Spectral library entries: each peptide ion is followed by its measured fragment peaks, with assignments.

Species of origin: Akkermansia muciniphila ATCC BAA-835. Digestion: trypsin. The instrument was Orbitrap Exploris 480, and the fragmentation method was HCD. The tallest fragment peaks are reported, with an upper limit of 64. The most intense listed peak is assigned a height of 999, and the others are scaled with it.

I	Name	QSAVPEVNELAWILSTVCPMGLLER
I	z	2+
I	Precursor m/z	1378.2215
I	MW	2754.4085
173.129 <91> (LS-28 internal)
175.119 <131> (y1)
201.124 <109> (LS internal)
216.098 <401> (b2)
227.104 <102> (PE internal)
269.125 <183> (b3-18)
287.135 <586> (b3)
326.170 <269> (VPE internal)
340.196 <111>
341.184 <134>
358.210 <163> (a4)
368.194 <279> (b4-18)
369.180 <163> (b4-17)
386.203 <450> (b4)
417.246 <81> (y3)
428.213 <79> (NELA internal)
440.216 <135> (PEVN internal)
569.257 <356> (PEVNE internal)
594.292 <74> (b6-18)
595.281 <66>
612.294 <124> (b6)
665.314 <70>
682.339 <273> (PEVNEL internal)
683.358 <96>
694.344 <136> (b7-17)
711.367 <120> (b7)
736.358 <138>
737.371 <74>
753.378 <386>
815.443 <580> (y7)
918.454 <532> (y8)
937.427 <102> (b9-17)
939.458 <250>
1017.522 <242> (y9)
1050.532 <106>
1052.530 <122>
1067.554 <95>
1118.574 <344> (y10)
1121.569 <102>
1122.553 <71>
1138.573 <102> (b11)
1165.608 <67>
1185.612 <102> (y21(2+))
1186.107 <230> (y21(2+) 13C)
1186.636 <105>
1205.602 <808> (y11)
1212.615 <70>
1287.668 <71>
1307.636 <131> (b12-17)
1318.684 <999> (y12)
1324.672 <92>
1369.214 <180> (parent-18(2+))
1369.715 <495> (parent-18(2+) 13C)
1370.198 <207>
1431.771 <612> (y13)
1434.732 <68>
1514.816 <92>
1617.853 <434> (y14)
1688.909 <303>
1801.998 <122>
2045.104 <89>
2046.050 <108>
2370.261 <126>
2372.196 <77>
$$$$
Assignment confidence: 0.90

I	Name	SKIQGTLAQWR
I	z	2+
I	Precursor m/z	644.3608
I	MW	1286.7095
110.071 <46>
129.102 <581>
173.128 <499>
175.119 <153> (y1)
181.108 <55>
192.076 <38>
198.123 <66> (b2-18)
201.088 <93>
201.123 <220>
209.103 <239>
216.134 <559> (b2)
242.150 <53> (IQ internal)
270.180 <81>
274.103 <43>
288.155 <37>
303.176 <85>
311.207 <184> (b3-18)
327.166 <62>
329.218 <337> (b3)
330.129 <63>
337.162 <57>
361.198 <41> (y2)
385.173 <36>
414.240 <77>
416.263 <97>
440.251 <56> (b4-17)
457.276 <58> (b4)
471.250 <73> (y8-18(2+))
487.300 <169>
489.256 <67> (y3)
558.334 <213>
560.293 <141> (y4)
584.818 <43>
600.843 <95> (y10(2+))
620.341 <64>
635.361 <81> (parent-18(2+))
635.848 <83> (parent-17(2+))
638.343 <49>
669.362 <58>
673.383 <106> (y5)
676.381 <40>
676.886 <102>
686.393 <322>
732.920 <41>
733.431 <116>
774.429 <123> (y6)
796.955 <72>
797.452 <223>
815.435 <359>
827.473 <180>
831.446 <883> (y7)
852.473 <54>
852.971 <111>
860.991 <87>
861.487 <324>
886.473 <255>
941.487 <75> (y8-18)
942.479 <168> (y8-17)
958.511 <37>
959.504 <999> (y8)
1001.496 <230>
1070.529 <47>
1072.589 <739> (y9)
1088.533 <634>
$$$$
Assignment confidence: 0.99

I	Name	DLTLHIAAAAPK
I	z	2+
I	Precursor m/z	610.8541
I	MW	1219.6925
101.071 <39>
110.071 <270> (imm H)
129.102 <385> (y1-18)
136.076 <52>
147.113 <147> (y1)
175.119 <59>
187.144 <42>
201.123 <400> (a2)
223.155 <56> (LH-28 internal)
226.155 <181> (y2-18)
229.118 <297> (b2)
244.165 <999> (y2)
251.151 <73> (LH internal)
276.172 <41>
288.204 <60>
312.155 <258> (b3-18)
315.203 <134> (y3)
330.166 <356> (b3)
352.197 <58> (TLH internal)
365.683 <42>
386.238 <50> (y4)
389.732 <418> (y8(2+))
425.238 <100> (b4-18)
446.273 <180> (y9(2+))
457.278 <100> (y5)
464.263 <86>
496.798 <238> (y10(2+))
528.314 <338> (y6)
533.308 <42>
535.298 <286>
536.312 <79>
552.310 <127> (a5)
553.336 <83> (y11(2+))
575.302 <53>
577.346 <51>
580.307 <362> (b5)
593.303 <102>
601.848 <98> (parent-18(2+))
602.348 <101> (parent-18(2+) 13C)
641.399 <427> (y7)
648.385 <47>
662.346 <122>
665.404 <41>
693.392 <276> (b6)
716.391 <45>
717.392 <65>
730.349 <96>
731.384 <40>
749.432 <66>
750.042 <40>
761.415 <115>
764.427 <185> (b7)
778.457 <632> (y8)
793.423 <48>
829.473 <46>
830.469 <52>
831.448 <87>
835.466 <218> (b8)
891.544 <194> (y9)
906.506 <364> (b9)
943.565 <91>
944.563 <129>
977.542 <314> (b10)
992.588 <175> (y10)
$$$$
Assignment confidence: 0.99

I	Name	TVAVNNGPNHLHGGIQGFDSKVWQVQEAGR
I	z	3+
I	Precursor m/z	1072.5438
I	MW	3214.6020
119.213 <85>
169.133 <136>
173.128 <193> (a2)
197.128 <97>
201.123 <150> (b2)
272.161 <285> (b3)
303.178 <73> (y3)
326.171 <189>
397.209 <178>
417.162 <123>
468.243 <66> (b5-17)
498.262 <239>
530.245 <109>
560.279 <99> (y5)
644.345 <130> (y11(2+))
659.348 <99> (y6)
763.081 <102>
787.407 <131> (y7)
805.416 <68> (b16(2+))
874.376 <86>
895.494 <219>
907.471 <62>
946.016 <98>
949.138 <70>
964.975 <127> (b19(2+))
973.485 <372> (y8)
975.430 <65>
976.481 <60>
981.493 <171> (y18(2+))
982.169 <93>
982.493 <183>
1000.208 <70>
1000.494 <87>
1005.839 <260> (y28(3+))
1010.546 <64>
1046.061 <137>
1050.026 <141> (y19(2+))
1066.548 <130> (parent-18(3+))
1066.872 <555> (parent-17(3+))
1106.575 <69> (y20(2+))
1113.072 <67> (b22-18(2+))
1113.559 <94> (b22-17(2+))
1122.076 <113> (b22(2+))
1144.120 <999>
1145.610 <170>
1175.556 <113>
1179.644 <100>
1222.683 <119>
1223.155 <143>
1223.664 <256>
1254.634 <71> (b12)
1258.678 <80>
1280.648 <101> (y23(2+))
1287.682 <134> (y11)
1294.700 <96>
1303.566 <167>
1309.158 <165> (y24(2+))
1366.223 <101>
1366.683 <101>
1380.755 <97>
1423.206 <214> (y26(2+))
1472.738 <66> (y27(2+))
1508.258 <81> (y28(2+))
1789.992 <82>
$$$$
Assignment confidence: 0.99